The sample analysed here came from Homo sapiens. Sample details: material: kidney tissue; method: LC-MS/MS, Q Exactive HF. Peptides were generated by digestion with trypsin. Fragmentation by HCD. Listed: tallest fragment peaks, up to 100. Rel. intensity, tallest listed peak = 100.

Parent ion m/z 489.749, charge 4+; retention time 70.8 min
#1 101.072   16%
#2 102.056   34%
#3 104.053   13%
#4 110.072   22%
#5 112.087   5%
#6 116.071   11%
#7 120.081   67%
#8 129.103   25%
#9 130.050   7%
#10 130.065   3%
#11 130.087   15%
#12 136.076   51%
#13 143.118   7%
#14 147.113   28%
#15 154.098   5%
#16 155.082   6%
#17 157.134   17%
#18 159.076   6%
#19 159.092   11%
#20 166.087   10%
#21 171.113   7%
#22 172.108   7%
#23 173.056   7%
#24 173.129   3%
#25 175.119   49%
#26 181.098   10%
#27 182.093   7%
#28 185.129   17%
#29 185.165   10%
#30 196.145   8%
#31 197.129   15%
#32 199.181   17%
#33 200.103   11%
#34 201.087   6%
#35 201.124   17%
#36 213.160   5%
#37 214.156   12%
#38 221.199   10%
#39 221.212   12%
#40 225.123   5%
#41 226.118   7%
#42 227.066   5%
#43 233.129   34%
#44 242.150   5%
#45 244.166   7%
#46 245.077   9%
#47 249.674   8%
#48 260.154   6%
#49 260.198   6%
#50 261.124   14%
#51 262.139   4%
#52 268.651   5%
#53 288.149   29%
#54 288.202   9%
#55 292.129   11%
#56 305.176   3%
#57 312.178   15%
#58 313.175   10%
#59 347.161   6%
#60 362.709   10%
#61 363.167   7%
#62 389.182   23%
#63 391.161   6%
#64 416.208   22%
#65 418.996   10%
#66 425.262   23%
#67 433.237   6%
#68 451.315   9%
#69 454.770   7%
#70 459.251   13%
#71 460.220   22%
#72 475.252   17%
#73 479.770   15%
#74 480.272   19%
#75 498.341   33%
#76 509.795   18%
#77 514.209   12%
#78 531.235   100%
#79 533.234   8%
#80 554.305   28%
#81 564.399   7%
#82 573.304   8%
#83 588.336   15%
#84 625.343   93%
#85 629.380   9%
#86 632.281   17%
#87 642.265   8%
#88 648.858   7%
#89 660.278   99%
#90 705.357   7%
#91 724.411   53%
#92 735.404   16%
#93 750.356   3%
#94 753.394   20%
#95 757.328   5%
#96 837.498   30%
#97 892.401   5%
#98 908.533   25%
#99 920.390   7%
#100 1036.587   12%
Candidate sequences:
1) RMQDEPYQALVAELHR | 99%
Modified residues: none; Molecular formula: C84H134N26O26S; Calculated mass: 1954.9683 Da; Intensity explained: 64%; Cleavages seen: 14 of 15; Protein: Exocyst complex component 3-like protein 2 (EXOC3L2, Q2M3D2); Measured neutral mass: 1954.967 Da
Ions assigned:
- y1, 175.12
- y2, 312.18
- y3, 425.26
- y4, 554.31
- y5, 625.34
- y5 2+, 313.18
- y6, 724.41
- y6 2+, 362.71
- y7, 837.50
- y8, 908.53
- y8 2+, 454.77
- y9, 1036.59
- y11 2+, 648.86
- b2, 288.15
- b3, 416.21
- b4, 531.24
- b5, 660.28
- b6, 757.33
- b7, 920.39
- y4-H2O 2+, 268.65
- y9-H2O 2+, 509.80
- b4-NH3, 514.21
- b5-H2O, 642.27
- a2, 260.15
- a5, 632.28
- a7, 892.40
- int. VA-CO, 143.12
- int. AL-CO, 157.13
- int. VA, 171.11
- int. QA-CO, 172.11
- int. AL, 185.13
- int. LV-CO, 185.17
- int. QA, 200.10
- int. AE, 201.09
- int. LV, 213.16
- int. DE-H2O, 227.07
- int. PY-CO, 233.13
- int. DE, 245.08
- int. PY, 261.12
- int. YQ, 292.13
- int. YQA, 363.17
- int. PYQ, 389.18
- int. PYQA, 460.22
- int. PYQAL, 573.30
- immonium Q, 101.07
- immonium E, 102.06
- immonium M, 104.05
- immonium H, 110.07
- immonium R-NH3, 112.09
- immonium Y, 136.08